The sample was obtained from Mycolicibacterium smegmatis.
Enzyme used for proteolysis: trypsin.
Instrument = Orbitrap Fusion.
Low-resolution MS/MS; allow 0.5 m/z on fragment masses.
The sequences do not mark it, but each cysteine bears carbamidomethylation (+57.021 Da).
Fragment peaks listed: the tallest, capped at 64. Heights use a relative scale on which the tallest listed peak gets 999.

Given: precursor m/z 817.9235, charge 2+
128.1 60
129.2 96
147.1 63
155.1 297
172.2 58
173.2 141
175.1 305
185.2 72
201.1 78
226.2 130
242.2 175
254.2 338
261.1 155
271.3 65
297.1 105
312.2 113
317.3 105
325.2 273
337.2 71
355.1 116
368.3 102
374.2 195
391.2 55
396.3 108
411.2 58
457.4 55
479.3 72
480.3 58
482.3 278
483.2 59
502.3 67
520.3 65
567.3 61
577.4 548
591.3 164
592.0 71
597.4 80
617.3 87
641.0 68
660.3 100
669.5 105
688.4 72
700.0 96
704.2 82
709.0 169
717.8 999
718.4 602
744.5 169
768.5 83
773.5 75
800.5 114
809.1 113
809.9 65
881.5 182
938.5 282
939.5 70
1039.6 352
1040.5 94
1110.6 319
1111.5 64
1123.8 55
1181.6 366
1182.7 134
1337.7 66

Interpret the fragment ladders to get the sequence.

Precursor at m/z 817.9235 and 2+, hence neutral mass 1633.832 Da.

y series, read from the C-terminus, starting from water plus a proton (19.018):
y1 175.1: +156.1 = R
y2 312.2: +137.1 = H
y3 411.2: +99.0 = V
y4 482.3: +71.1 = A
y5 597.4: +115.1 = D
y6 744.5: +147.1 = F
y7 881.5: +137.0 = H
y8 938.5: +57.0 = G
y9 1039.6: +101.1 = T
y10 1110.6: +71.0 = A
y11 1181.6: +71.0 = A
y(n) 1337.7: +156.1 = a gap consistent with R, or G + V
Step from the final y ion to the whole peptide (MH+): 297.1 = a gap consistent with C(+57.02) + H

Start at 1.007 (a proton) and follow the b series from the N-terminus:
b2 201.1: +200.1 = a gap consistent with A + E, or L/I + S, or T + V
b4 355.1: +154.0 = a gap consistent with G + P

Joining the ladders at b 201.1 and y 1337.7: 97.0 = P
Joining the ladders at b 355.1 and y 1337.7: 57.0 = G
Joining the ladders at b 355.1 and y 1181.6: 99.1 = V

These steps get as far as {200.1}PGVAATGHFDAVHR, leaving the gaps open.

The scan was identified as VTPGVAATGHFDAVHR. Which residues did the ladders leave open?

200.1 Da is VT, whose residues add up to 200.116.
Total: 1633.832 Da calculated, 1633.832 Da from the precursor.

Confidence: very strong, 99%
Annotation:
y_1	175.1
y_2	312.2
y_3	411.2
y_4	482.3
y_5	597.4
y_6	744.5
y_7	881.5
y_8	938.5
y_9	1039.6
y_10	1110.6
y_11	1181.6
y_11 2+	591.3
y_12 2+	641.0
y_13	1337.7
y_13 2+	669.5
y_14 2+	717.8
y_15 2+	768.5
b_2	201.1
b_4	355.1
b_12 2+	577.4
y_14-H2O 2+	709.0
b_4-H2O	337.2
a_2	173.2
prec-H2O 2+	809.1
y_4 13C	483.2
y_8 13C	939.5
y_9 13C	1040.5
y_10 13C	1111.5
y_11 13C	1182.7